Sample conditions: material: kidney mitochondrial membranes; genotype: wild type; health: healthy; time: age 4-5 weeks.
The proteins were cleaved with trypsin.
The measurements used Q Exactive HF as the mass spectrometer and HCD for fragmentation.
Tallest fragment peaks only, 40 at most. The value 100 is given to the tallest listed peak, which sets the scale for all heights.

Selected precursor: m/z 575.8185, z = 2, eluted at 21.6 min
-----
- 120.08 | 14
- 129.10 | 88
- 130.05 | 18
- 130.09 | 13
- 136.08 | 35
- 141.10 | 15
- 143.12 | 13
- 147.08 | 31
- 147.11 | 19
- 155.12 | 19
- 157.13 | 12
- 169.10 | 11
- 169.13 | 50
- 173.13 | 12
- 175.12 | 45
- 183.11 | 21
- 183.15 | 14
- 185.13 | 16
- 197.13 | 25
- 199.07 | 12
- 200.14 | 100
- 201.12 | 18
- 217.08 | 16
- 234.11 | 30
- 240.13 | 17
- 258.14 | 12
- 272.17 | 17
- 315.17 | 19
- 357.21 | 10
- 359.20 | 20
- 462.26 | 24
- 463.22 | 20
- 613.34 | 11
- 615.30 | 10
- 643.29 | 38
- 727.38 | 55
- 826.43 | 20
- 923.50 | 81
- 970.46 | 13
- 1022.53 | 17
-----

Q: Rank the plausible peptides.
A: NIPVNQVNPR
P(correct): 0.99

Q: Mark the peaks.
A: {"200.14": "a2", "923.50": "y8", "727.38": "y6", "175.12": "y1", "462.26": "y8++", "272.17": "y2", "613.34": "y5"}

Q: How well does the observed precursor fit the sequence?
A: A theoretical m/z of 575.8200 puts the error at -2.6 ppm.

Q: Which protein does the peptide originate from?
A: Sodium/potassium-transporting ATPase subunit alpha-1 (Atp1a1, Q8VDN2), residues 649 to 658.